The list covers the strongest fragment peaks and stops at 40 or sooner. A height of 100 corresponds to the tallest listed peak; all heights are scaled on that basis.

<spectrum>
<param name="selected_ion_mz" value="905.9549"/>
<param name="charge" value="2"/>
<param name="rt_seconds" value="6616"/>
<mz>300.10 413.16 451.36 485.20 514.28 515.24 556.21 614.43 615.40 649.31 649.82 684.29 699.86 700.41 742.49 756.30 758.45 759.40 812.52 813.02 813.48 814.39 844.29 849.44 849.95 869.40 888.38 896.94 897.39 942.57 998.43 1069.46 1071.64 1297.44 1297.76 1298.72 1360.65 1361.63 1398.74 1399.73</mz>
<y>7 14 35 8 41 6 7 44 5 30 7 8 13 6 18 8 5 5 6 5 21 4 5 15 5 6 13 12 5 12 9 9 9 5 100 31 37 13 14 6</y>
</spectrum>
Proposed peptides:
  (ac)-AGELTPEEEAQYK(tmtpro) (prob. 99%)
PTMs: acetylation on the N-terminus and a TMTpro tag on K13
Chemical formula: C73[13C]7H124N16[15N]2O29
Calculated mass: 1809.8957 Da
Precursor error: -0.3 ppm
Explained intensity: 86%
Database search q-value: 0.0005
Protein: Calmodulin-like protein 5 (CALML5, Q9NZT1)
Protein positions: 2-14
Measured neutral mass: 1809.895 Da
Marked peaks: b3 300.10 | b4 413.16 | y1 451.36 | b5 514.28 | b5 13C 515.24 | y2 614.43 | y2 13C 615.40 | y8²⁺ 649.31 | y9²⁺ 699.86 | y3 742.49 | y10²⁺ 756.30 | y4 813.48 | y4 13C 814.39 | y12²⁺ 849.44 | b8 869.40 | p-H2O²⁺ 896.94 | y5 942.57 | b9 998.43 | b10 1069.46 | y6 1071.64 | y8 1297.76 | y8 13C 1298.72 | b12 1360.65 | b12 13C 1361.63 | y9 1398.74 | y9 13C 1399.73

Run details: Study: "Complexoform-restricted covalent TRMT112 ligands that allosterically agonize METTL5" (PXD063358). Material from Homo sapiens was analysed. Experimental condition: strain: Ramos; material: cells; extract: streptavidin enrichment of probe-labelled proteins (protein-directed ABPP); method: TMT multiplex, MS3, Orbitrap; multiplexed conditions: DMSO or competitors FWG-1A, FWG-1B, FWG-2A, FWG-2B (50 µM, 3 h) followed by alkyne probes FWG-3A, FWG-3B, FWG-4A, FWG-4B (10 µM, 1 h); fraction: 02. Enzyme: trypsin. The data were collected using CID fragmentation. Fragment tolerance: 0.5 m/z.